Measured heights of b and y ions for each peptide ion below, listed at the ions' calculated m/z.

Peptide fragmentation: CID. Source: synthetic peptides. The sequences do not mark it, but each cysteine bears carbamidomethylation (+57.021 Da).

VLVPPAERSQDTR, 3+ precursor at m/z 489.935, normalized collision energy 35
mz[175.12]=7 y1
mz[196.10]=1 y3++
mz[213.16]=306 b2
mz[260.13]=2 y4++
mz[276.17]=93 y2
mz[312.23]=206 b3
mz[381.70]=8 y6++
mz[391.19]=5 y3
mz[409.28]=15 b4
mz[446.22]=9 y7++
mz[475.28]=17 b9++
mz[481.74]=101 y8++
mz[506.33]=3 b5
mz[519.25]=3 y4
mz[530.26]=52 y9++
mz[539.31]=4 b10++
mz[577.37]=3 b6
mz[578.79]=999 y10++
mz[596.82]=64 b11++
mz[606.28]=7 y5
mz[628.32]=732 y11++
mz[647.34]=3 b12++
mz[684.87]=54 y12++
mz[706.41]=4 b7
mz[762.39]=2 y6
mz[862.51]=1 b8
mz[891.43]=1 y7
mz[1059.52]=1 y9

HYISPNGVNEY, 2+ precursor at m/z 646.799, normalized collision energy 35
mz[182.08]=6 y1
mz[301.13]=39 b2
mz[311.12]=31 y2
mz[385.19]=49 b7++
mz[414.21]=138 b3
mz[425.17]=255 y3
mz[434.72]=21 b8++
mz[491.74]=26 b9++
mz[501.25]=171 b4
mz[524.24]=25 y4
mz[556.26]=999 b10++
mz[581.26]=42 y5
mz[598.30]=12 b5
mz[695.30]=6 y6
mz[712.34]=66 b6
mz[769.36]=46 b7
mz[792.35]=141 y7
mz[868.43]=534 b8
mz[879.38]=161 y8
mz[982.47]=117 b9
mz[992.47]=4 y9
mz[1111.52]=125 b10
mz[1155.53]=1 y10

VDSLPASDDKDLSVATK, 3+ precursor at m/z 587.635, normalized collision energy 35
mz[209.64]=2 y4++
mz[215.10]=257 b2
mz[248.16]=3 y2
mz[302.13]=103 b3
mz[309.69]=2 y6++
mz[319.20]=12 y3
mz[367.21]=6 y7++
mz[415.22]=126 b4
mz[418.27]=16 y4
mz[431.26]=26 y8++
mz[488.77]=223 y9++
mz[505.30]=59 y5
mz[512.27]=43 b5
mz[514.75]=23 b10++
mz[546.28]=48 y10++
mz[572.26]=55 b11++
mz[583.31]=1 b6
mz[618.38]=35 y6
mz[625.32]=46 y12++
mz[628.80]=24 b12++
mz[721.85]=33 b14++
mz[730.39]=245 y14++
mz[733.41]=46 y7
mz[757.37]=14 b15++
mz[785.37]=30 b8
mz[807.90]=31 b16++
mz[831.42]=999 y16++
mz[861.50]=11 y8
mz[900.39]=7 b9
mz[976.53]=9 y9
mz[1028.49]=7 b10
mz[1091.56]=2 y10
mz[1143.52]=2 b11
mz[1442.70]=1 b14